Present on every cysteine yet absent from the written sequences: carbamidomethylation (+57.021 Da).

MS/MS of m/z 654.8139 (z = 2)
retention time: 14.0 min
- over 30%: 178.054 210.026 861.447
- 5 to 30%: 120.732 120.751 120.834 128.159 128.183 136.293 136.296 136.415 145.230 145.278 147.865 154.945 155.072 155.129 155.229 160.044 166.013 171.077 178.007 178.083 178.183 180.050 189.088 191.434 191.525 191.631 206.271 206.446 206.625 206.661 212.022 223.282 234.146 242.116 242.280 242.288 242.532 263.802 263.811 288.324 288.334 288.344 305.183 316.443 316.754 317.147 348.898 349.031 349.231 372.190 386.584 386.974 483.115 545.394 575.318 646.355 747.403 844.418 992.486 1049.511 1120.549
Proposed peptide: STAGMNTAGNVASK, 99%
Monoisotopic mass: 1307.6140 Da; Precursor mass error: -0.5 ppm; Bond coverage: 9 of 13; Neutral mass: 1307.613 Da; Residues whose order the peaks leave open: S1-T2, G9-V11, S13-K14
Assigned peaks:
  171.077 b2-H2O+
  189.088 b2+
  234.146 y2+
  242.116 b3-H2O+
  305.183 y3+
  317.147 b4+
  372.190 internal NVAS
  575.318 y6+
  646.355 y7+
  747.403 y8+
  844.418 y9-NH3+
  861.447 y9+
  992.486 y10+
  1049.511 y11+
  1120.549 y12+

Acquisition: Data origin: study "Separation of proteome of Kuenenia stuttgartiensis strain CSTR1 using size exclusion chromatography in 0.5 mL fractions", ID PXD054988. Source species: Candidatus Kuenenia stuttgartensis. Recorded for this sample: run type: fraction series; strain: CSTR1; material: cell extract; extract: size exclusion fraction F3 (0.5 mL); fraction: F3. Enzyme used for proteolysis: trypsin. The instrument was Orbitrap Fusion, and the fragmentation method was HCD.